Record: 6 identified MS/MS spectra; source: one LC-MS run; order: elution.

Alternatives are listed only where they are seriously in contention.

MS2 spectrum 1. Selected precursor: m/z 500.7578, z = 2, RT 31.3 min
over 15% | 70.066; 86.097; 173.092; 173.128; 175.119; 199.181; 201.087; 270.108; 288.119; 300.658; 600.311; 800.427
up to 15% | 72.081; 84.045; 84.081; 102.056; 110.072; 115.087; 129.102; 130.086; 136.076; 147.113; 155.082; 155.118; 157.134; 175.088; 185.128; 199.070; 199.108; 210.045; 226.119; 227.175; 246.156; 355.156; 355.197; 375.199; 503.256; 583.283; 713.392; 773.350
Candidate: AESLPQEAR
Probability: 0.99
Competing matches: none
Elemental formula: C41H69N13O16; Share of listed intensity explained: 72%; Backbone bonds with an ion: 7 of 8; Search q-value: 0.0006; From protein: Spectrin beta chain (unc-70, E0AHA7)
Peak labels: {"y1": 175.119, "y2": 246.156, "y3": 375.199, "y4": 503.256, "y5": 600.311, "y5++": 300.658, "y6": 713.392, "y7": 800.427, "b2": 201.087, "b3": 288.119, "y5-NH3": 583.283, "b3-H2O": 270.108, "a2": 173.092, "PQ internal": 226.119, "P immonium": 70.066, "E-H2O immonium": 84.045, "L/I immonium": 86.097, "E immonium": 102.056}

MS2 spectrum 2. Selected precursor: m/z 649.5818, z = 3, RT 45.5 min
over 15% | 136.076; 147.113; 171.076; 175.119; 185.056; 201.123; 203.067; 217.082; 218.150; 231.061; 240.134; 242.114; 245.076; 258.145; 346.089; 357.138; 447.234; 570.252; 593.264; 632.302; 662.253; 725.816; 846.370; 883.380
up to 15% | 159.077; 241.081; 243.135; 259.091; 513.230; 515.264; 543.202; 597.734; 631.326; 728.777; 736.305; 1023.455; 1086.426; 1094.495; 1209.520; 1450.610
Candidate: DDDEEEKEEEEGHDEL
Probability: 0.90
Competing matches: none
Elemental formula: C76H111N19O41; Share of listed intensity explained: 22%; Backbone bonds with an ion: 5 of 15; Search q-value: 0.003; From protein: Calreticulin (crt-1, P27798)
Peak labels: {"y4": 513.230, "y5": 570.252, "y9": 1086.426, "b2": 231.061, "b3": 346.089, "y2-H2O": 243.135, "a2": 203.067}

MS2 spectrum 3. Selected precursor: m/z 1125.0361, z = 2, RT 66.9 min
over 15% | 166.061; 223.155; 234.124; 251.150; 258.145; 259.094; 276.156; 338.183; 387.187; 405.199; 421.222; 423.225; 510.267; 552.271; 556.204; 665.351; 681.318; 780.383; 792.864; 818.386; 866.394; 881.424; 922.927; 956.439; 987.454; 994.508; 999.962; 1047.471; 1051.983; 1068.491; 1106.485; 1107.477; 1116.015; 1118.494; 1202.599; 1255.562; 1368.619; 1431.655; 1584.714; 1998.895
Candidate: LHSTAGNHNDAHLTDFIEEK
Probability: 0.99
Competing matches: none
Elemental formula: C96H145N29O34; Share of listed intensity explained: 81%; Backbone bonds with an ion: 16 of 19; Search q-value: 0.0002; From protein: Ferritin (ftn-2, Q9TYS3)
Peak labels: {"y2": 276.156, "y3": 405.199, "y5": 665.351, "y6": 780.383, "y7": 881.424, "y8": 994.508, "y10": 1202.599, "y12": 1431.655, "y17++": 956.439, "y18": 1998.895, "y18++": 999.962, "y19++": 1068.491, "b2": 251.150, "b3": 338.183, "b5": 510.267, "b7": 681.318, "b8": 818.386, "b10": 1047.471, "b11": 1118.494, "b12": 1255.562, "b13": 1368.619, "b15": 1584.714, "b15++": 792.864, "b16++": 866.394, "b17++": 922.927, "b18++": 987.454, "b19++": 1051.983, "y2-H2O": 258.145, "y3-H2O": 387.187, "b4-H2O": 421.222, "a2": 223.155, "prec-H2O++": 1116.015, "EE internal": 259.094}

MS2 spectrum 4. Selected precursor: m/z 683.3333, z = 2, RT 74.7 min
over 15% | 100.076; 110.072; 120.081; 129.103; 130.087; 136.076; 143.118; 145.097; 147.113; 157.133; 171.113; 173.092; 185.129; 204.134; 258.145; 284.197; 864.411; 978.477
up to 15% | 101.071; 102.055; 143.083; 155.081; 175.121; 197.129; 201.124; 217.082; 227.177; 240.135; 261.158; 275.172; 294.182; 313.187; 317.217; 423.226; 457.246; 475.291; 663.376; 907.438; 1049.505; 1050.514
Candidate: ATTDIDETMLQK
Probability: 0.90
Competing matches: none
Elemental formula: C56H96N14O23S; Share of listed intensity explained: 28%; Backbone bonds with an ion: 4 of 11; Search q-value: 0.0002
Peak labels: {"y1": 147.113, "y2": 275.172, "y7": 864.411, "b2": 173.092, "y1-H2O": 129.103, "y1-NH3": 130.087, "y2-NH3": 258.145, "b2-H2O": 155.081, "a2": 145.097, "Q immonium": 101.071, "E immonium": 102.055}

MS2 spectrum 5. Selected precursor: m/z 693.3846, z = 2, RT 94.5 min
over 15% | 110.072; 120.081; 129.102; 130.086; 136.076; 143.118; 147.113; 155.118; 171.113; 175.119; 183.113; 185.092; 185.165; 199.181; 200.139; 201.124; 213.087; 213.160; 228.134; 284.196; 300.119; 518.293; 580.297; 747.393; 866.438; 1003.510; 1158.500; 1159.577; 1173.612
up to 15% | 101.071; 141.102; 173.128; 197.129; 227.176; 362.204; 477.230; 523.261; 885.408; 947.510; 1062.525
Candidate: IVAVDEQIGNLSK
Probability: 0.90
Competing matches: none
Elemental formula: C60H104N16O21; Share of listed intensity explained: 33%; Backbone bonds with an ion: 5 of 12; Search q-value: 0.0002; From protein: Leucine-rich repeat protein soc-2 (soc-2, Q22875)
Peak labels: {"y1": 147.113, "y5": 518.293, "y9": 1003.510, "y11": 1173.612, "b2": 213.160, "b3": 284.196, "y1-H2O": 129.102, "y1-NH3": 130.086, "a2": 185.165, "Q immonium": 101.071}

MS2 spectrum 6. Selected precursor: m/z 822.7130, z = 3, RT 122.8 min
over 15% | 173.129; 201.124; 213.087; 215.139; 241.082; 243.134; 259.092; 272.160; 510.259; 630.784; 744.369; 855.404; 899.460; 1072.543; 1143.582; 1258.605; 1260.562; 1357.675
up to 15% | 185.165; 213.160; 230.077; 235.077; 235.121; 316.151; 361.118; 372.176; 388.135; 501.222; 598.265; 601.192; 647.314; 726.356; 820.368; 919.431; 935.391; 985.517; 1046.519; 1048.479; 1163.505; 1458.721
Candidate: LEEEMNDFTVDASLQPHSFEK
Probability: 0.99
Competing matches: none
Elemental formula: C107H160N26O39S; Share of listed intensity explained: 76%; Backbone bonds with an ion: 12 of 20; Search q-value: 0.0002; From protein: Transcription initiation factor TFIID subunit 5 (CELE_K09E9.3, A0A5E4LZ74)
Peak labels: {"y4": 510.259, "y5": 647.314, "y6": 744.369, "y8": 985.517, "y9": 1072.543, "y10": 1143.582, "y11": 1258.605, "y12": 1357.675, "y13": 1458.721, "b2": 243.134, "b3": 372.176, "b4": 501.222, "y6-H2O": 726.356, "y7-NH3": 855.404, "a2": 215.139, "TV-CO internal": 173.129, "TV internal": 201.124, "ND internal": 230.077, "PH internal": 235.121, "EE-H2O internal": 241.082, "EE internal": 259.092, "ASL internal": 272.160, "TVD internal": 316.151, "MND internal": 361.118, "EEE internal": 388.135, "PHSFE internal": 598.265}

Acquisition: Species in the dataset: Caenorhabditis elegans and Homo sapiens. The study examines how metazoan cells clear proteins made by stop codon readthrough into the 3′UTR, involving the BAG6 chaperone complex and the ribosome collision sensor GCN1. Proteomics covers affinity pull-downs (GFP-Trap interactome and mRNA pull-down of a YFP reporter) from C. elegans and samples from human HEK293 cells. The proteins were cleaved with trypsin. The mass spectrometer used was Q Exactive HF, with HCD as the fragmentation method.